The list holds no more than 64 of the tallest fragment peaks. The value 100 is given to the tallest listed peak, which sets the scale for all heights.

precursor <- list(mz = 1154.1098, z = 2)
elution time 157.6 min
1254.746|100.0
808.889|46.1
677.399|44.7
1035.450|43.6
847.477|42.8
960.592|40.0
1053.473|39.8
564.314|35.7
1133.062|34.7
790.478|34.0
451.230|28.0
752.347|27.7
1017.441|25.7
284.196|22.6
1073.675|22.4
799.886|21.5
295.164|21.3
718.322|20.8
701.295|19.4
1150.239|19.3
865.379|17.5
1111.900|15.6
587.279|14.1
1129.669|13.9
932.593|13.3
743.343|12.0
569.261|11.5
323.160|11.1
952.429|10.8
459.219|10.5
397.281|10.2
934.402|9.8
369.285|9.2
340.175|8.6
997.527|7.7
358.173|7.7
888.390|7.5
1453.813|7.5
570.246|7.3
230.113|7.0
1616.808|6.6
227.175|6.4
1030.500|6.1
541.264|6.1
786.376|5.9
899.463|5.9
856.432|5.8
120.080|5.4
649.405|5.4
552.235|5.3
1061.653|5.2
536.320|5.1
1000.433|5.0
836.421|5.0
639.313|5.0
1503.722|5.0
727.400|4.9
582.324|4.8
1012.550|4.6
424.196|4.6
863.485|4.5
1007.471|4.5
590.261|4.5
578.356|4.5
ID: QTQTQMFSTPPQQLILGIIY
Confidence: 98%
PTMs: none | Formula: C105H167N25O31S | Monoisotopic mass: 2306.1981 Da | Intensity explained: 49% | Bonds covered: 11 of 19 | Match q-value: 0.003 | Cleavage: one end was not made by the enzyme
What each peak is:
Imm-F	120.080
b2	230.113
int ILG	284.196
y2	295.164
b3	358.173
int LILG	397.281
int PPQQ	451.230
b4	459.219
int PPQQL	564.314
b5-H2O	569.261
b5-NH3	570.246
y5	578.356
b5	587.279
int PPQQLI	677.399
b6-NH3	701.295
b6	718.322
b7	865.379
y8	932.593
b8-H2O	934.402
b8	952.429
b9-H2O	1035.450
b9	1053.473
y11	1254.746

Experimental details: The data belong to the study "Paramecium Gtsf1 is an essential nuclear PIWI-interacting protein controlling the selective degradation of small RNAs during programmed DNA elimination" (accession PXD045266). The material is from Paramecium triaurelia. The study asks how germline-specific scnRNAs are selected during programmed DNA elimination in Paramecium and identifies Gtsf1 as a Ptiwi09 partner. For the proteomics, 3xFLAG-Ptiwi09-expressing cells and non-transformed control cells near the onset of autogamy were used for anti-FLAG immunoprecipitation. Co-purified proteins were compared by label-free MS: four Ptiwi09 IP replicates against two control IP replicates. Experimental condition: strain: 51; material: whole cells; time: about 1.5 h before onset of autogamy; extract: anti-FLAG immunoprecipitation. enzyme=trypsin. Instrument of acquisition: LTQ Orbitrap Elite.